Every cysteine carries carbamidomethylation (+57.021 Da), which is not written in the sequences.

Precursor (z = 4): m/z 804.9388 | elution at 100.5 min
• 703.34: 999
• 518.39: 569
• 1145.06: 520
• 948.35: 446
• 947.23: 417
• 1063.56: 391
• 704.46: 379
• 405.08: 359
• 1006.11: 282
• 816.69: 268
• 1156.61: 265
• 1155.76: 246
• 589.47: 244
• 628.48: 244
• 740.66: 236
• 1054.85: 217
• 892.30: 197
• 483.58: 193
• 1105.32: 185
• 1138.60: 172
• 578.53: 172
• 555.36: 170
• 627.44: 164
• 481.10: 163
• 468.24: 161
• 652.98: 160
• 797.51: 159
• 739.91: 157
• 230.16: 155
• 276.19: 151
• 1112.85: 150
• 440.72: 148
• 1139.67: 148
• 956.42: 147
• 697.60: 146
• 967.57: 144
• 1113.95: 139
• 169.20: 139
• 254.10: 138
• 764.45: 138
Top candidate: GKITQVIGPVVDVQFDDHLPEILNALETR
P(correct): 99%
Modified residues: none
Formula: C144H234N38O45
Theoretical neutral mass: 3215.7190 Da
Precursor error: +2.2 ppm
Bonds covered: 14 of 28
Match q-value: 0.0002
Protein's organism: Methylorubrum extorquens
Measured neutral mass: 3215.726 Da
Stretches of unproven order: G1-V6, P9-V10, V11-V13, F15-L19, P20-E21, T28-R29
Interpreted peaks:
b2-NH3 169.20
y2 276.19
y3 405.08
y4 518.39
y10++ 578.53
y5 589.47
b6 627.44
y6 703.34
y6 13C 704.46
b7 740.66
b8 797.51
y7 816.69
y15++ 892.30
y16-H2O++ 947.23
y16++ 956.42
y19++ 1112.85
b21++ 1145.06
y10 1155.76

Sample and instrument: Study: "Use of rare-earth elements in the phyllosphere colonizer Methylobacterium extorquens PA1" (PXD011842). The sample is from Methylorubrum extorquens PA1. Sample conditions: strain: PA1; material: bacterial cells. Protein cleavage by trypsin. Note that the data were acquired on Orbitrap Fusion with HCD fragmentation. Fragments were measured at unit resolution, so match them within 0.5 m/z.